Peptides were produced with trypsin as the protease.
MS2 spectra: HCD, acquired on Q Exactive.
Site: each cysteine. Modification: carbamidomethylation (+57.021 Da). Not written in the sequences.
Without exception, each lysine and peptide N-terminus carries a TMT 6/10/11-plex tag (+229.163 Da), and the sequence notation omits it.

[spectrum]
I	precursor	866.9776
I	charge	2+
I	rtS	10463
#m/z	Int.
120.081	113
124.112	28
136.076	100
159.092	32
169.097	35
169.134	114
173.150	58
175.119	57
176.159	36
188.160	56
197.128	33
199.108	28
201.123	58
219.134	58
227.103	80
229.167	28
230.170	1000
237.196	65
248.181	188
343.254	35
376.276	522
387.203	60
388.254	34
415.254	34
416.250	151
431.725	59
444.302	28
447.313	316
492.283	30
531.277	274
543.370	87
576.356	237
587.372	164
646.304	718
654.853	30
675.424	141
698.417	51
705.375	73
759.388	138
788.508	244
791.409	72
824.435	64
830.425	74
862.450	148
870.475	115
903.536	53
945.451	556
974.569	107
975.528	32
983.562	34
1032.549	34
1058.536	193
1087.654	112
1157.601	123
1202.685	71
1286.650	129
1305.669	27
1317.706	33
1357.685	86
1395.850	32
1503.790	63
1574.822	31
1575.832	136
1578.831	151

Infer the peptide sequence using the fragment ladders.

Precursor m/z = 866.9776, charge = 2+, neutral mass = 1731.941 Da.

y-ion ladder, read starting at the C-terminus, from H2O plus a proton (19.018):
y1 376.276: +357.258 = K(+229.16)
y2 447.313: +71.037 = A
y3 576.356: +129.043 = E
y4 675.424: +99.068 = V
y5 788.508: +113.084 = L/I
y6 903.536: +115.028 = D
y7 974.569: +71.033 = A
y8 1087.654: +113.085 = L/I
y9 1202.685: +115.031 = D
y10 1317.706: +115.021 = D
MH+ minus the last y ion: 415.24 = W with the terminal +229.16

b series (read from the N-terminus; start 1.007, a proton):
b1 416.250: +415.243 = W with the terminal +229.16
b2 531.277: +115.027 = D
b3 646.304: +115.027 = D
b4 759.388: +113.084 = L/I
b5 830.425: +71.037 = A
b6 945.451: +115.026 = D
b7 1058.536: +113.085 = L/I
b8 1157.601: +99.065 = V
b9 1286.650: +129.049 = E
b10 1357.685: +71.035 = A
Subtracting water and the last b ion from MH+: 357.25 = K(+229.16)

The sequence assigned to this spectrum is WDDIADLVEAK, and its computed mass is 1731.945 Da. Caveat: nothing in these steps tells L from I.

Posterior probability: 0.99
Assignments: 376.276 y1; 447.313 y2; 576.356 y3; 675.424 y4; 788.508 y5; 903.536 y6; 974.569 y7; 1087.654 y8; 1202.685 y9; 1317.706 y10; 416.250 b1; 531.277 b2; 646.304 b3; 759.388 b4; 830.425 b5; 945.451 b6; 1058.536 b7; 1157.601 b8; 1286.650 b9; 1357.685 b10; 388.254 a1; 159.092 imm W; 230.170 tag ion